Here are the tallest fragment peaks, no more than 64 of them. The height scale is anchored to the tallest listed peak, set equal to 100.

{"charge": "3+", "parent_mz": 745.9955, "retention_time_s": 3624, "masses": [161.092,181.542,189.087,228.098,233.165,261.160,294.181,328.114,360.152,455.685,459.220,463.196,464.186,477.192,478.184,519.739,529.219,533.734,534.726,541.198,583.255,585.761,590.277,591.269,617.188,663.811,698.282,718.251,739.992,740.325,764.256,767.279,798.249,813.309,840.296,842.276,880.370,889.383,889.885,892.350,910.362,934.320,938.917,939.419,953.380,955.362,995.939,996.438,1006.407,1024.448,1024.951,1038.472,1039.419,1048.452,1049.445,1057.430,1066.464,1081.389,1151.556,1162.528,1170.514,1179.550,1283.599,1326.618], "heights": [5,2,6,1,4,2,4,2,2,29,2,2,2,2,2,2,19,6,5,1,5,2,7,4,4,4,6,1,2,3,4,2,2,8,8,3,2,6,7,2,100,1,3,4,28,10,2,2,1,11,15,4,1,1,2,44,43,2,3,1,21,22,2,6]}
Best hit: TSGNVEDDLIIFPDDC(cam)EFK, carrying a sodium ion in place of a proton (+21.982 Da) at an undetermined site (confidence 90%)
Protein match: Proteasomal ubiquitin receptor ADRM1 (ADRM1, Q16186); Measured neutral mass: 2234.965 Da
Fragment ions: 294.181 y2, 583.255 y4, 698.282 y5, 813.309 y6, 910.362 y7, 455.685 y7(2+), 1057.430 y8, 529.219 y8(2+), 1170.514 y9, 585.761 y9(2+), 1283.599 y10, 889.383 y14(2+), 938.917 y15(2+), 995.939 y16(2+), 1024.448 y17(2+), 189.087 b2, 360.152 b4, 459.220 b5, 840.296 b8, 953.380 b9, 1066.464 b10, 1179.550 b11, 1326.618 b12, 892.350 y7-18, 1039.419 y8-18, 228.098 b3-18, 1048.452 b10-18, 1049.445 b10-17, 1162.528 b11-17, 161.092 a2, 1038.472 a10, 1151.556 a11, 739.992 precursor-18(3+), 740.325 precursor-17(3+), 233.165 IF-28 internal, 261.160 IF internal, 328.114 PDD internal, 617.188 PDDC(cam)E internal, 764.256 PDDC(cam)EF internal, 889.885 y14(2+) 13C, 939.419 y15(2+) 13C, 996.438 y16(2+) 13C, 1024.951 y17(2+) 13C

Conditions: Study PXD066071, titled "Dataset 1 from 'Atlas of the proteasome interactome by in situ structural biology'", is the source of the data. Sample source (organism): Homo sapiens. Experimental condition: treatment: in situ SDA crosslinking with UV; fraction: SEC fraction 7. Digestion was done with trypsin. These spectra were measured on Orbitrap Eclipse.